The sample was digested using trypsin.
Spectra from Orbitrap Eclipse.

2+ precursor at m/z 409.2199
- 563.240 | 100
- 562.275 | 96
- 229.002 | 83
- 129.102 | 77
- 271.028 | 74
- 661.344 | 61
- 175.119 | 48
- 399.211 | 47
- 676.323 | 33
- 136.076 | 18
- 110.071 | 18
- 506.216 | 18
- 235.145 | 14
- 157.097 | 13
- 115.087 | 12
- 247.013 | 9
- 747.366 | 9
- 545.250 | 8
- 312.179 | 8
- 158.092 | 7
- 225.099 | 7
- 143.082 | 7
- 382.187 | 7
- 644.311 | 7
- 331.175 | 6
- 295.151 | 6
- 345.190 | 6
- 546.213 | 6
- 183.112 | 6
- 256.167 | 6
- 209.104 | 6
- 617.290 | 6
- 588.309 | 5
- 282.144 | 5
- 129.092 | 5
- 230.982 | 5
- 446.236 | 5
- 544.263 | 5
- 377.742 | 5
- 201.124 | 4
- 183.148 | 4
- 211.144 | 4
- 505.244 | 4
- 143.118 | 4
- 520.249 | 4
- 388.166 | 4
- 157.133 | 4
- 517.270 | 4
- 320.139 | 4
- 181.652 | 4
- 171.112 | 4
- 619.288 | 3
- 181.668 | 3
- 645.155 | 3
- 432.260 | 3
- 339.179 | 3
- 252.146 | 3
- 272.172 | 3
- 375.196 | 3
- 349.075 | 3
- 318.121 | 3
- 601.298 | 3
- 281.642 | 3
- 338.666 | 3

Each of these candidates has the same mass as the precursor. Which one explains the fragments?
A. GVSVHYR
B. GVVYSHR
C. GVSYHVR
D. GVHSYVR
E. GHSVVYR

The answer is B, GVVYSHR.

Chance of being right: 99%
Ions assigned: 562.275 -> y4 | 129.102 -> a2 | 661.344 -> y5 | 175.119 -> y1 | 399.211 -> y3 | 136.076 -> immonium Y | 110.071 -> immonium H | 157.097 -> b2 | 545.250 -> y4-NH3 | 312.179 -> y2 | 158.092 -> y1-NH3 | 225.099 -> internal-SH | 382.187 -> y3-NH3 | 644.311 -> y5-NH3 | 331.175 -> y5^2 | 295.151 -> y2-NH3 | 256.167 -> b3 | 544.263 -> y4-H2O | 281.642 -> y4^2